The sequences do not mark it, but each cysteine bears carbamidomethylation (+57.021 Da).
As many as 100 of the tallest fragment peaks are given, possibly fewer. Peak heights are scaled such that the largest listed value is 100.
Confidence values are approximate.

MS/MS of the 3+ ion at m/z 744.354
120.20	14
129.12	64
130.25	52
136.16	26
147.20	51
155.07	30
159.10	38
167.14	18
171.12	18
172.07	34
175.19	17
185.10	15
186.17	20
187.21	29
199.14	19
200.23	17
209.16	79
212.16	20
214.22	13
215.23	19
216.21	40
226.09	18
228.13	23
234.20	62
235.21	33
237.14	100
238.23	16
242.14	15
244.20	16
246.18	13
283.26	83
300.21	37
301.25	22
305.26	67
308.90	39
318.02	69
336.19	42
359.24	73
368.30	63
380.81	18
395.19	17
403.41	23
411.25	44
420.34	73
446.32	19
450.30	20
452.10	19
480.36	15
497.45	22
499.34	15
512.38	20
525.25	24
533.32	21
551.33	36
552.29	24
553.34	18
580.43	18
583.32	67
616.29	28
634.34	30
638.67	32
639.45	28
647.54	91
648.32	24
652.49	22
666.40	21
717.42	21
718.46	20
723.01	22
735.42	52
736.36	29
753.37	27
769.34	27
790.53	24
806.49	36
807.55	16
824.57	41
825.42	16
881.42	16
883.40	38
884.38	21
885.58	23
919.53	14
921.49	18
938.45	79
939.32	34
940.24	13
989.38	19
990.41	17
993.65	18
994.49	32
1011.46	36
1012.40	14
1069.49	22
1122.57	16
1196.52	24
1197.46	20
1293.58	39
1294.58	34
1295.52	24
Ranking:
1) HVVNTTTANPGQQNWYDASK, probability 99%
Modifications: none; Calculated mass: 2230.0403 Da; Backbone bonds with an ion: 17 of 19; Measured neutral mass: 2230.040 Da; Order taken from the database: H1-V2, G11-Q12
What each peak is: 129.12 (y1-H2O); 136.16 (imm(Y)); 147.20 (y1); 159.10 (imm(W)); 209.16 (a2); 234.20 (y2); 237.14 (b2); 305.26 (y3); 336.19 (b3); 420.34 (y4); 450.30 (b4); 533.32 (b5-H2O); 551.33 (b5); 583.32 (y5); 634.34 (b6-H2O); 647.54 (y11 2+); 652.49 (b6); 723.01 (b14-H2O 2+); 735.42 (b7-H2O); 753.37 (b7); 769.34 (y6); 790.53 (y14 2+); 806.49 (b8-H2O); 807.55 (b8-H2O iso1); 824.57 (b8); 825.42 (b8 iso1); 883.40 (y7); 884.38 (y7 iso1); 921.49 (b9-NH3); 938.45 (b9); 939.32 (b9 iso1); 1011.46 (y8); 1012.40 (y8 iso1); 1122.57 (y9-NH3); 1196.52 (y10); 1197.46 (y10 iso1); 1293.58 (y11); 1294.58 (y11 iso1)

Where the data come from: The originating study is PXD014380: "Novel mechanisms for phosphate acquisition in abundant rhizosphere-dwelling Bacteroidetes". The sample analysed here came from Flavobacterium sp. 316. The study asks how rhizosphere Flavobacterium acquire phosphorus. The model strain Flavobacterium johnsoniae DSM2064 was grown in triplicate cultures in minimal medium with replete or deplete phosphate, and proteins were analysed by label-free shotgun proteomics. Experimental condition: strain: DSM2064 (UW101); treatment: phosphate replete; dose: 1.4 mM KH2PO4; medium: Minimal A medium with glucose. Enzyme used for proteolysis: trypsin. Recorded on Orbitrap Fusion ETD. MS2 resolution: low (0.5 m/z tolerance).